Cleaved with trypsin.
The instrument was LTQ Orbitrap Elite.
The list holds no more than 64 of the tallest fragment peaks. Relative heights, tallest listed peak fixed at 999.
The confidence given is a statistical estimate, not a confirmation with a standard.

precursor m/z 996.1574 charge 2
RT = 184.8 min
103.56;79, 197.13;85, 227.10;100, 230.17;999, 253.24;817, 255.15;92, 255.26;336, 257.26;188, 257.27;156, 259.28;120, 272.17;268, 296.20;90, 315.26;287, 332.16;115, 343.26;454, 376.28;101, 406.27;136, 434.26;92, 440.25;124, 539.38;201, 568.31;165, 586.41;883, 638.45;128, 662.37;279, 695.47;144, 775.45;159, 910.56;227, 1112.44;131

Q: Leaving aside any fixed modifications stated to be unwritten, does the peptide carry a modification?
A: Yes. Present: a TMT 6/10/11-plex tag on the N-terminus and a TMT 6/10/11-plex tag on K15.

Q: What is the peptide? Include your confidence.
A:
- (+229.16)-LPVVGSQIVGLIPLK(+229.16) (high, 99%)

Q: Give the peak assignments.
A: 376.28 -> y1 +K(+229.16), 586.41 -> y3 +PL, 343.26 -> b1 +(+229.16)-L, 539.38 -> b3 +PV, 638.45 -> b4 +V, 695.47 -> b5 +G, 910.56 -> b7 +SQ, 315.26 -> a1, 296.20 -> internal-PVV, 440.25 -> internal-PVVGS, 568.31 -> internal-PVVGSQ, 230.17 -> cleaved tag

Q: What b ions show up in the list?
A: b1, b3, b4, b5 and b7.

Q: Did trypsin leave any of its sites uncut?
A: Missed sites: 0.

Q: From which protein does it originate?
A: Formimidoyltransferase-cyclodeaminase (A0A3Q2GP33), residues 262 to 276.

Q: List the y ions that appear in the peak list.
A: y1 and y3.